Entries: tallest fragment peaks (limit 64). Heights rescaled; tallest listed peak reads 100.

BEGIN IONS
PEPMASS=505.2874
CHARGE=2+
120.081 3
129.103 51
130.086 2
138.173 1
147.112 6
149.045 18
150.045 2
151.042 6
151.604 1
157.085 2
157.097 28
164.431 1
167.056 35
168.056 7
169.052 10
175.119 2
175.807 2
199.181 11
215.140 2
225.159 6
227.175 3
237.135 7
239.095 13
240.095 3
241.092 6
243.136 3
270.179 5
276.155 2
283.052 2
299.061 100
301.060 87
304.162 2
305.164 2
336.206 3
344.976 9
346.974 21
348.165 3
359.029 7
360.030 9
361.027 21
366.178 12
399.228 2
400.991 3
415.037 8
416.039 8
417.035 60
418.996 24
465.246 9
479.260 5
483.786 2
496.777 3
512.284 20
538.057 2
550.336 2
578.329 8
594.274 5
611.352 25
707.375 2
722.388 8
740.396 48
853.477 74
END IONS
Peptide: [+43.0058]-ILEVHVEK
Certainty: 80%
Precursor neutral mass: 1008.560 Da
Identified fragments:
a1: 129.103
y1-NH3: 130.086
y1: 147.112
b1: 157.097
b2: 270.179
y2: 276.155
internal VHV: 336.206
internal EVH-H2O: 348.165
internal EVH: 366.178
b3: 399.228
internal EVHV: 465.246
internal LEVH: 479.260
precursor-NH3 2+: 496.777
y4: 512.284
y5: 611.352
y6-H2O: 722.388
y6: 740.396
y7: 853.477

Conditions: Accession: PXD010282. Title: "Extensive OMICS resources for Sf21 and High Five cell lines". Species in the dataset: Spodoptera frugiperda and Trichoplusia ni. The sample: strain: High Five; material: cells; extract: tryptic peptides, high pH reversed-phase prefractionated; method: MaxQuant Andromeda peak list, HCD FTMS. Digestion: trypsin. Multiply charged fragments may be listed at their singly charged m/z, since the data were charge-deconvoluted.